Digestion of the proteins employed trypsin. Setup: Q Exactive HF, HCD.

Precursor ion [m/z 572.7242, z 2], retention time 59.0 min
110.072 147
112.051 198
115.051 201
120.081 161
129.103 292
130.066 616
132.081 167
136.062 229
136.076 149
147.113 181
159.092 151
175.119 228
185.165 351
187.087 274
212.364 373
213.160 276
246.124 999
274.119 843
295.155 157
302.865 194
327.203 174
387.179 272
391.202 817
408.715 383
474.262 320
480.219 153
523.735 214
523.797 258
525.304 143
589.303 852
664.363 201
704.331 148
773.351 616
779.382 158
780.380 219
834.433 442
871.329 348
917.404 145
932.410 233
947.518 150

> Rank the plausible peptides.
SWS[Phospho]DPTPM[Oxidation]K (prob. 99%)

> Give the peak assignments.
y1-H2O at 129.103, y1 at 147.113, W immonium at 159.092, a2 at 246.124, b2 at 274.119, y5++ at 295.155, y3-CH4SO at 327.203, y7-H3PO4++ at 387.179, y3 at 391.202, y8-H3PO4++ at 480.219, precursor-H3PO4++ at 523.735, y5-CH4SO at 525.304, y5 at 589.303, y6 at 704.331, y7-H3PO4 at 773.351, y7 at 871.329

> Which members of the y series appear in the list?
y1, y3, y5, y6 and y7.